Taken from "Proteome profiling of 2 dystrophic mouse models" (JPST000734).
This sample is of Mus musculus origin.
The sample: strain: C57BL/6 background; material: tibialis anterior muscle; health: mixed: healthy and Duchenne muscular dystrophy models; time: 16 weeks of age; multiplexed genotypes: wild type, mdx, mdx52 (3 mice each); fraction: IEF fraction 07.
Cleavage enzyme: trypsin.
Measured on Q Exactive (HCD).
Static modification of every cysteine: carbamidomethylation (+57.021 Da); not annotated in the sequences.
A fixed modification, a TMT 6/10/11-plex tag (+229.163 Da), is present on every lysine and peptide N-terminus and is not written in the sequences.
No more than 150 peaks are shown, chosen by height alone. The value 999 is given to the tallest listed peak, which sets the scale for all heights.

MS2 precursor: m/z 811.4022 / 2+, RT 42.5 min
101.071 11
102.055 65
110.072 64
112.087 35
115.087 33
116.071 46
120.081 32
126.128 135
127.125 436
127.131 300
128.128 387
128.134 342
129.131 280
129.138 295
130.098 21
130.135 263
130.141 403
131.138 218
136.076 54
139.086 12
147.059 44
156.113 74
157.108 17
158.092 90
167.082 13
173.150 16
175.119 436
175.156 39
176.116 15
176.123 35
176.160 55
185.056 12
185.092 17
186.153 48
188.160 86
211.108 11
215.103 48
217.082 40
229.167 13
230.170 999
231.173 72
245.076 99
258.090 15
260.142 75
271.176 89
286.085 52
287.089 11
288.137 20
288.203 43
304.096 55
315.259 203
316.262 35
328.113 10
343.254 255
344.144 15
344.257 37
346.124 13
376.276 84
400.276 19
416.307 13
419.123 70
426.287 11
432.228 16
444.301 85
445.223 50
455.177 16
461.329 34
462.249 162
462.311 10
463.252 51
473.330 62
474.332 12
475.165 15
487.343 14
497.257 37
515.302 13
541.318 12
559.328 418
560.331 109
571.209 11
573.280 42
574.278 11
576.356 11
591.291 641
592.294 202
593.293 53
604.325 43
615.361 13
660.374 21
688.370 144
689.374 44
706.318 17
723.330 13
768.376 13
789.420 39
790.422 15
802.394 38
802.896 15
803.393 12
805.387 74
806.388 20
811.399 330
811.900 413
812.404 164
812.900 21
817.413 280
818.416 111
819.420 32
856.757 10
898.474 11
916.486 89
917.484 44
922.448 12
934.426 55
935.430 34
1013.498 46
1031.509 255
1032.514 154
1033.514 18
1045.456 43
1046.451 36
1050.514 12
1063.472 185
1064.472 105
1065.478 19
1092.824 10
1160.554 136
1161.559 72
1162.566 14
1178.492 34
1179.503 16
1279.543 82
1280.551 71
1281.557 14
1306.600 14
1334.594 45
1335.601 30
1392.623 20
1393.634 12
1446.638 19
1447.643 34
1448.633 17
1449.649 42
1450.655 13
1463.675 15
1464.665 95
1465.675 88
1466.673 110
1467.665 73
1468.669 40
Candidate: LESEEDMDAVVR
Match probability: 50%
Other contenders: ELSEEDMDAVVR, probability 25%; none of these, probability 25%
The order of two neighbouring residues is in doubt.
Fragment matches for the leading candidate: y(1) = 175.119, y(7) = 805.387, y(8) = 934.426, y(11) = 1279.543, b(1) = 343.254, b(3) = 559.328, b(4) = 688.370, b(5) = 817.413, b(7) = 1063.472, y(1)-18 = 157.108, y(1)-17 = 158.092, b(3)-18 = 541.318, a(1) = 315.259, a(2) = 444.301, a(4) = 660.374, a(5) = 789.420, p-18(2+) = 802.394, p(2+) = 811.399, internal ESE-18 = 328.113, internal ESE = 346.124, internal ESEE = 475.165, E immonium = 102.055, R-17 immonium = 112.087, tag ion = 230.170, tag reporter = 126.128, tag reporter = 127.125, tag reporter = 127.131, tag reporter = 128.128, tag reporter = 128.134, tag reporter = 129.131, tag reporter = 129.138, tag reporter = 130.135, tag reporter = 130.141, tag reporter = 131.138, y(1) iso1 = 176.123, tag ion iso1 = 231.173, a(1) iso1 = 316.262, b(1) iso1 = 344.257, b(3) iso1 = 560.331, b(4) iso1 = 689.374, a(5) iso1 = 790.422, p-18(2+) iso1 = 802.896, p-18(2+) iso2 = 803.393, y(7) iso1 = 806.388, p(2+) iso1 = 811.900, p(2+) iso2 = 812.404, p(2+) iso3 = 812.900, b(5) iso1 = 818.416, b(5) iso2 = 819.420, y(8) iso1 = 935.430, b(7) iso1 = 1064.472, b(7) iso2 = 1065.478, y(11) iso1 = 1280.551, y(11) iso2 = 1281.557